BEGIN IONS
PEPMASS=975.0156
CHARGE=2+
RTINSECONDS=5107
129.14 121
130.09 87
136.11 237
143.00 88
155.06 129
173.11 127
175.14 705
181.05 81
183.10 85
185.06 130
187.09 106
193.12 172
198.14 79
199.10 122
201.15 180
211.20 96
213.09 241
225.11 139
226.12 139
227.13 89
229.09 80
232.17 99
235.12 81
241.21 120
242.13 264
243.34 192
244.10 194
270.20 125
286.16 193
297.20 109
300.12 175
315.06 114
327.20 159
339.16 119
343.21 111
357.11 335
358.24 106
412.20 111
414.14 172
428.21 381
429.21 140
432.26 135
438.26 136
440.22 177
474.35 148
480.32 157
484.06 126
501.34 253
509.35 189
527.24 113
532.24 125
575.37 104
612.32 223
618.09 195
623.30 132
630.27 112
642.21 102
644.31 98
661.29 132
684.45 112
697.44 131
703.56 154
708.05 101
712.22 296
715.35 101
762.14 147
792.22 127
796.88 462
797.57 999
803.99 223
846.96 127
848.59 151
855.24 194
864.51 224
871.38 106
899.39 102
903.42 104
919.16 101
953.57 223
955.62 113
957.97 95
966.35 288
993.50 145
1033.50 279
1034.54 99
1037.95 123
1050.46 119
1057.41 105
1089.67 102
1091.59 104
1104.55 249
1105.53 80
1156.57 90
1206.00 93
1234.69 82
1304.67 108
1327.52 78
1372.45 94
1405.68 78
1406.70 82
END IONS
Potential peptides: {"IQDAVTSLAWYAELGRR": 0.99}
Modified residues: none; Chemical formula: C87H137N25O26; Theoretical neutral mass: 1948.0167 Da; Bond coverage: 10 of 16; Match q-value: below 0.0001; Source protein: Propionyl-CoA carboxylase beta chain (MSMEG_6391, A0R616); Location: 133-149; Protein's organism: Mycolicibacterium smegmatis; Observed mass: 1948.017 Da
Ions assigned: {"175.14": "y(1)", "796.88": "y(14) 2+", "428.21": "b(4)", "357.11": "b(3)", "1033.50": "y(8)-NH3", "242.13": "b(2)", "501.34": "y(4)", "1104.55": "y(9)-NH3", "136.11": "Y immonium", "864.51": "y(7)", "612.32": "y(5)-H2O", "618.09": "y(10) 2+", "509.35": "b(5)-H2O", "429.21": "b(4) M+1", "225.11": "b(2)-NH3", "697.44": "b(7)-H2O", "1050.46": "y(8)", "339.16": "b(3)-H2O", "527.24": "b(5)", "630.27": "y(5)", "1304.67": "y(11)-NH3", "358.24": "b(3) M+1", "899.39": "b(9)", "715.35": "b(7)", "1034.54": "y(8)-NH3 M+1", "1406.70": "y(12)-NH3 M+1", "1234.69": "y(10)", "1105.53": "y(9)-NH3 M+1", "1405.68": "y(12)-NH3"}

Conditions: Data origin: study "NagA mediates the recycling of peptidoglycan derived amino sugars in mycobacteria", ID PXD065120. Derived from Mycolicibacterium smegmatis. Sample conditions: material: whole cells; medium: Middlebrook 7H9; time: mid-exponential phase (OD600 0.8); genotype: nagA deletion mutant. Protein cleavage by trypsin. Acquisition instrument: Orbitrap Fusion. Fragment masses are of low resolution, good to about 0.5 m/z.